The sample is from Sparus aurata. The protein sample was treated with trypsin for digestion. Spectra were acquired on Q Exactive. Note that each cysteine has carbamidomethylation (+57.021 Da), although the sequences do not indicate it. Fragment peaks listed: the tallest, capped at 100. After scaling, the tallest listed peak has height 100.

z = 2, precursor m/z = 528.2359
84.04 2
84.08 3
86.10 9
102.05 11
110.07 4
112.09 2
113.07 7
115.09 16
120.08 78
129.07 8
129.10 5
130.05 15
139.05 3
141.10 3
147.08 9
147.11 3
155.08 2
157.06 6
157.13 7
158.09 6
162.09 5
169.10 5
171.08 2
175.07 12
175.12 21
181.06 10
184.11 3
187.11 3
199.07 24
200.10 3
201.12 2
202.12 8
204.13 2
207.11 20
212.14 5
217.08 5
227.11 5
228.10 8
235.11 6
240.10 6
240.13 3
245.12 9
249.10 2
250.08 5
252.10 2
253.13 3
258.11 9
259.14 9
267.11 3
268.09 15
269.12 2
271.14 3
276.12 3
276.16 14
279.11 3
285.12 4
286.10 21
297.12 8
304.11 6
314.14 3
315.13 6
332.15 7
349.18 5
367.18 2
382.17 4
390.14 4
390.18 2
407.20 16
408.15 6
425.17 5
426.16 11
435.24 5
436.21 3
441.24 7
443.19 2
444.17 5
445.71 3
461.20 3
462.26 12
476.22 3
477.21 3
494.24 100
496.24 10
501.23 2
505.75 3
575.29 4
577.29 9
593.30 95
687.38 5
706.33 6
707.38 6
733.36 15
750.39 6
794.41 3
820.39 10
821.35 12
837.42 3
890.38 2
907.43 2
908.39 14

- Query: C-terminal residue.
  Residue: arginine (R).

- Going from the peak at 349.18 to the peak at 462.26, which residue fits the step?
  The separation is 113.08, consistent with leucine or isoleucine (L/I) at residue mass 113.08.

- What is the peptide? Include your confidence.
  * FSDEDLSSR 99%

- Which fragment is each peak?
  y1+ 175.12
y3+ 349.18
y4+ 462.26
y5+ 577.29
y6+ 706.33
y8+ 908.39
b2+ 235.11
y1-NH3+ 158.09
y2-NH3+ 245.12
y3-NH3+ 332.15
y8-H2O+ 890.38
a2+ 207.11
E-H2O immonium 84.04
L/I immonium 86.10
E immonium 102.05
R-NH3 immonium 112.09
F immonium 120.08

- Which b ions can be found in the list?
  b2.